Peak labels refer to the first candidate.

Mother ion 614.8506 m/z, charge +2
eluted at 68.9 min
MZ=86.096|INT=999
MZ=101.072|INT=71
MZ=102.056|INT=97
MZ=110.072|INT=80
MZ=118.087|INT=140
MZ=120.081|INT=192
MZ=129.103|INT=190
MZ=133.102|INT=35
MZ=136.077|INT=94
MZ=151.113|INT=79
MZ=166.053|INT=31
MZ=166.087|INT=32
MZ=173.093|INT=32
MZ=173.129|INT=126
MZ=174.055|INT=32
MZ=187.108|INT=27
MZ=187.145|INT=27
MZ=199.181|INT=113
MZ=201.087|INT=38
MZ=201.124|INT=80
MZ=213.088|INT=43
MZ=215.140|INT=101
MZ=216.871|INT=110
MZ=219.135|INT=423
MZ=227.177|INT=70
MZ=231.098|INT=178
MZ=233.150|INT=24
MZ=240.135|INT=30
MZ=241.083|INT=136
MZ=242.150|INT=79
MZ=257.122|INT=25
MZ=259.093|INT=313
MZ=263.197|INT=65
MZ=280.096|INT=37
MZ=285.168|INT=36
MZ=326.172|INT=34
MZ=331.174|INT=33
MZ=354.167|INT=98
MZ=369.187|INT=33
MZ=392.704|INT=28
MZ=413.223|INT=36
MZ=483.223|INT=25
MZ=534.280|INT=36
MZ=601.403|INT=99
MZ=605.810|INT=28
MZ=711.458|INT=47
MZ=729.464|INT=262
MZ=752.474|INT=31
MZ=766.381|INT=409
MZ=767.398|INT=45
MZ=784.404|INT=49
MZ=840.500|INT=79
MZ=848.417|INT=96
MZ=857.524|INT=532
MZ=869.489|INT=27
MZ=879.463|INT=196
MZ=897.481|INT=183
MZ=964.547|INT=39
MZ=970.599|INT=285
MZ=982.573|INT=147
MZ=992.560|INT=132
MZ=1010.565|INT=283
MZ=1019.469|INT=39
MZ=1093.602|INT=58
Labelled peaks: 86.096 -> Imm-L/I, 101.072 -> Imm-Q, 102.056 -> a1, 118.087 -> y1, 187.145 -> int. LT-CO, 199.181 -> int. LL-CO, 201.124 -> y2-H2O, 215.140 -> int. LT, 219.135 -> y2, 227.177 -> int. LL, 231.098 -> a2, 241.083 -> b2-H2O, 242.150 -> int. IQ, 259.093 -> b2, 285.168 -> int. QR, 354.167 -> b3-H2O, 392.704 -> b6++, 601.403 -> y5, 711.458 -> y6-H2O, 729.464 -> y6, 766.381 -> b6-H2O, 784.404 -> b6, 840.500 -> y7-NH3, 857.524 -> y7, 869.489 -> a7, 879.463 -> b7-H2O, 897.481 -> b7, 970.599 -> y8, 982.573 -> a8, 992.560 -> b8-H2O, 1010.565 -> b8, 1093.602 -> b9-H2O
Peptide candidates:
* EEIQQRLLTV [near certain]
Modified residues: none
Formula: C53H93N15O18
Precursor mass error: +3.5 ppm
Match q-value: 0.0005
Protein: Brefeldin A-inhibited guanine nucleotide-exchange protein 2 (ARFGEF2, Q9Y6D5)
Protein positions: 1680-1689
Species: Homo sapiens
Precursor neutral mass: 1227.687 Da

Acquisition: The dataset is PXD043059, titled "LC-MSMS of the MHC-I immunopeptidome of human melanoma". Sample species: Homo sapiens. Conditions of this sample: extract: MHC class I immunoprecipitated peptides. Protease: none. The experiment used orbitrap as its mass spectrometer.